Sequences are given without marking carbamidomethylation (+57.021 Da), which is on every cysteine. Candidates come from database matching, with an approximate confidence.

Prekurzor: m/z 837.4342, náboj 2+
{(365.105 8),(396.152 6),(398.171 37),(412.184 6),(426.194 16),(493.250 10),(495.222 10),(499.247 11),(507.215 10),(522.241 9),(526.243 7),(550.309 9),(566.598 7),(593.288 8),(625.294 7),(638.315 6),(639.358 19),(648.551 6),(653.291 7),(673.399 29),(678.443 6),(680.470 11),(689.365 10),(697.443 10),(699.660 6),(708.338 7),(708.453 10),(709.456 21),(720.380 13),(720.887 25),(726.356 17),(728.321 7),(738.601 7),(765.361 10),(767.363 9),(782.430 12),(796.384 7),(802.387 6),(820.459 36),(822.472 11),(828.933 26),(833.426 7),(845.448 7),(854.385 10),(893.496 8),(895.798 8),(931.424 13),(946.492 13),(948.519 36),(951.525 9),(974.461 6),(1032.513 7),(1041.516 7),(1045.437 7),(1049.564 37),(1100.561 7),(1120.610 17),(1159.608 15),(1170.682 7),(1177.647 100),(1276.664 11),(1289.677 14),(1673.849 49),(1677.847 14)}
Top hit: YAYVGATGAFGTVLAGR (0.99)
Backbone bonds with an ion: 8 of 16 | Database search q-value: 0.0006 | Observed mass: 1672.854 Da | Residues whose order the peaks leave open: Y1-A2, G8-A9, G11-R17
Assignments:
{(365.105 8) unassigned,(396.152 6) unassigned,(398.171 37) b3,(412.184 6) unassigned,(426.194 16) unassigned,(493.250 10) unassigned,(495.222 10) unassigned,(499.247 11) unassigned,(507.215 10) unassigned,(522.241 9) unassigned,(526.243 7) unassigned,(550.309 9) unassigned,(566.598 7) unassigned,(593.288 8) unassigned,(625.294 7) b6,(638.315 6) unassigned,(639.358 19) unassigned,(648.551 6) unassigned,(653.291 7) unassigned,(673.399 29) y7,(678.443 6) unassigned,(680.470 11) unassigned,(689.365 10) unassigned,(697.443 10) unassigned,(699.660 6) unassigned,(708.338 7) b7-H2O,(708.453 10) unassigned,(709.456 21) unassigned,(720.380 13) y15++,(720.887 25) unassigned,(726.356 17) b7,(728.321 7) unassigned,(738.601 7) unassigned,(765.361 10) b8-H2O,(767.363 9) unassigned,(782.430 12) unassigned,(796.384 7) unassigned,(802.387 6) unassigned,(820.459 36) y8,(822.472 11) unassigned,(828.933 26) prec-NH3++,(833.426 7) unassigned,(845.448 7) unassigned,(854.385 10) unassigned,(893.496 8) unassigned,(895.798 8) unassigned,(931.424 13) unassigned,(946.492 13) unassigned,(948.519 36) y10,(951.525 9) unassigned,(974.461 6) unassigned,(1032.513 7) unassigned,(1041.516 7) unassigned,(1045.437 7) unassigned,(1049.564 37) y11,(1100.561 7) unassigned,(1120.610 17) y12,(1159.608 15) y13-H2O,(1170.682 7) unassigned,(1177.647 100) y13,(1276.664 11) unassigned,(1289.677 14) unassigned,(1673.849 49) prec,(1677.847 14) unassigned}

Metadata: Digestion protease: trypsin. Data acquired on timsTOF Pro.